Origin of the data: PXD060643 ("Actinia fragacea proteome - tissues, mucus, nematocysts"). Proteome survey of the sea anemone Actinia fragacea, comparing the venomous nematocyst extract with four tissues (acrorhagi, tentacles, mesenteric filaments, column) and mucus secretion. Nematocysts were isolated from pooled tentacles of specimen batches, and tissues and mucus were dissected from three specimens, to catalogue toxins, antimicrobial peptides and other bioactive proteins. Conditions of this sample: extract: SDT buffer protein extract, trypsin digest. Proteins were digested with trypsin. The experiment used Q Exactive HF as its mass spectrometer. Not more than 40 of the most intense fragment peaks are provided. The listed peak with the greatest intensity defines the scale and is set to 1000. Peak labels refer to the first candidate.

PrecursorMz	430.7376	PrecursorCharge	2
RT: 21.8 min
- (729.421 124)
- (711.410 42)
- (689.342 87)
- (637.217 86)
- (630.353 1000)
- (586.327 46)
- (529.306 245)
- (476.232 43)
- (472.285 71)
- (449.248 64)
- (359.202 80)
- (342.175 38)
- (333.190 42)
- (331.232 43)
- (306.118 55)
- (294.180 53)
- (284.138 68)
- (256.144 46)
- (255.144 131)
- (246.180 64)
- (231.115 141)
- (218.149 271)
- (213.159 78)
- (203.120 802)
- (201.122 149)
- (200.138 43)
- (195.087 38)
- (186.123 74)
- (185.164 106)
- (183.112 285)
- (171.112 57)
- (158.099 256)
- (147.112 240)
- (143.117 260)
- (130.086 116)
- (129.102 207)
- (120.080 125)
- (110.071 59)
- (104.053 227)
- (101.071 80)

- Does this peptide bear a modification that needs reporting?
  No, there is none to report.

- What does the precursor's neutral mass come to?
  Taking the proton mass 1.00728 off the m/z and then multiplying by 2 gives 859.461 Da.

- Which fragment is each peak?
  y(3) 359.202 | y(4) 472.285 | y(5) 529.306 | y(6) 630.353 | y(7) 729.421 | b(2) 231.115 | y(2)-NH3 255.144 | y(3)-NH3 342.175 | y(7)-H2O 711.410 | a(2) 203.120 | internal-GL-CO 143.117 | internal-GL 171.112 | internal-VT-H2O 183.112 | internal-VT 201.122 | imm. M 104.053

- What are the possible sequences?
  MVTGLSPR [confident, 99%]

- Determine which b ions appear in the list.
  b2.

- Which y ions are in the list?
  y3, y4, y5, y6 and y7.